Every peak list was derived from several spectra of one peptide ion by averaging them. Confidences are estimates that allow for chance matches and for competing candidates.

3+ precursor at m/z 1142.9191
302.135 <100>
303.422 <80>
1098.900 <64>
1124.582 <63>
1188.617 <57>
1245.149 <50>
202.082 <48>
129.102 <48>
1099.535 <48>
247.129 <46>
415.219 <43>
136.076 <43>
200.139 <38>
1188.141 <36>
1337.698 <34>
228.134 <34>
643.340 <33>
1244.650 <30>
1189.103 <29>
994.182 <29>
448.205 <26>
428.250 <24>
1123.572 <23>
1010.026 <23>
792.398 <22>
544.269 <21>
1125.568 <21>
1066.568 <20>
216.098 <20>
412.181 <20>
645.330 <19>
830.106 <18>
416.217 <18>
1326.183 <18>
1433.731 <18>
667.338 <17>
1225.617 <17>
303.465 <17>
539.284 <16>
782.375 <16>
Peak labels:
y2+	247.129
y4+	448.205
b3+	302.135
b4+	415.219
b10+	1123.572
b12+	1337.698
b19++	1010.026
b20++	1066.568
b23++	1244.650
b24++	1326.183
b26++	1433.731
b5-H2O+	544.269
b6-H2O+	645.330
b7-H2O+	792.398
int. PEGQ	412.181
int. SQLS	416.217
int. LSNL	428.250
immonium Y	136.076
b23++ 13C	1245.149
Proposed sequence: SDVLFTFNKATLKPEGQAALDQLYSQLSNLD
Estimated confidence: probable, 90%
Could also be: none in contention
PTMs: none
Molecular formula: C153H240N38O51
Stretches of unproven order: S1-V3, F5-A10, T11-L12, K13-A19, D21-L23, S25-Q26, S28-N29, L30-D31

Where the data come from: Derived from Escherichia coli. Fragmented by HCD.